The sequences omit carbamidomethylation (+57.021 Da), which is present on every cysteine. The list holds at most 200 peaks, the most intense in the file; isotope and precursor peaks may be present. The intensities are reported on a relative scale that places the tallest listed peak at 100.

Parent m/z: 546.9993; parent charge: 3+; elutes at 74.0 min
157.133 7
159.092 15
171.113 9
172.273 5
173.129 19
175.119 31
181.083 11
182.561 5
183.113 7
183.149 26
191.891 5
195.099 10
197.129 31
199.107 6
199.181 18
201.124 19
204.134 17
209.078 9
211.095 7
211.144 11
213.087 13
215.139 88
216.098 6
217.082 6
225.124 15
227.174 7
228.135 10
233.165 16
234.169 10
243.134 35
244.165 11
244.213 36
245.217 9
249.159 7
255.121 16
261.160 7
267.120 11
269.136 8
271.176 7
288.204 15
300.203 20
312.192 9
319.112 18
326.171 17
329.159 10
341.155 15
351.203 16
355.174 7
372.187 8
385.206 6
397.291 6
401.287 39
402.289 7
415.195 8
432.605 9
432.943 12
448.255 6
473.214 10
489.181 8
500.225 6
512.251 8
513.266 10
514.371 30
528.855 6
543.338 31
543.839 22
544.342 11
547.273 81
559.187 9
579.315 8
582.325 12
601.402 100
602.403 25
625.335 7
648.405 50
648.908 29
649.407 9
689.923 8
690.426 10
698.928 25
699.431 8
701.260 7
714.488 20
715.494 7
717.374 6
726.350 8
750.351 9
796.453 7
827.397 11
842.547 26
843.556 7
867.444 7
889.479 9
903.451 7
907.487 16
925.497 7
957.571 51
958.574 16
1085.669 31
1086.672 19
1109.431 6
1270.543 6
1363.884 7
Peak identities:
| m/z | ion |
|---|---|
| 175.119 | y_1 +R |
| 288.204 | y_2 +L |
| 401.287 | y_3 +I |
| 514.371 | y_4 +L |
| 601.402 | y_5 +S |
| 714.488 | y_6 +I |
| 842.547 | y_7 +Q |
| 957.571 | y_8 +D |
| 1085.669 | y_9 +K |
| 543.338 | y_9(2+) |
| 648.405 | y_11(2+) +PI |
| 432.605 | y_11(3+) |
| 698.928 | y_12(2+) +T |
| 243.134 | b_2 +EL |
| 925.497 | b_8 |
| 271.176 | y_2-17 |
| 689.923 | y_12-18(2+) |
| 225.124 | b_2-18 |
| 326.171 | b_3-18 |
| 907.487 | b_8-18 |
| 215.139 | a_2 |
| 171.113 | int. TP-28 |
| 173.129 | int. IS-28 |
| 183.113 | int. IS-18 |
| 183.149 | int. PI-28 |
| 199.107 | int. TP |
| 199.181 | int. LI-28 |
| 201.124 | int. IS |
| 211.144 | int. PI |
| 227.174 | int. LI |
| 312.192 | int. LTP |
| 372.187 | int. KDQ |
| 582.325 | int. PIKDQ |
| 402.289 | y_3 iso1 |
| 432.943 | y_11(3+) iso1 |
| 543.839 | y_9(2+) iso1 |
| 544.342 | y_9(2+) iso2 |
| 602.403 | y_5 iso1 |
| 648.908 | y_11(2+) iso1 |
| 649.407 | y_11(2+) iso2 |
| 690.426 | y_12-18(2+) iso1 |
| 699.431 | y_12(2+) iso1 |
| 715.494 | y_6 iso1 |
| 843.556 | y_7 iso1 |
| 958.574 | y_8 iso1 |
| 1086.672 | y_9 iso1 |
Candidate: ELTPIKDQISLILR (99%)
Elemental formula: C74H131N19O22; Mass error: +2.7 ppm; Cleavages seen: 11 of 13; Protein: Rho guanine nucleotide exchange factor, putative (EHI_099690, C4M6H2); Location: 214-227; Protein's organism: Entamoeba histolytica

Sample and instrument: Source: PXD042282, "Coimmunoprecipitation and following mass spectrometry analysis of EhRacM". Taxon: Entamoeba histolytica HM-1:IMSS. Recorded for this sample: strain: HM-1:IMSS; material: trophozoites; genotype: HA-EhRacM overexpression; treatment: DSP crosslinking; medium: BIS medium; extract: anti-HA co-immunoprecipitation eluate. Enzyme used for proteolysis: trypsin. MS used: Orbitrap Fusion Lumos.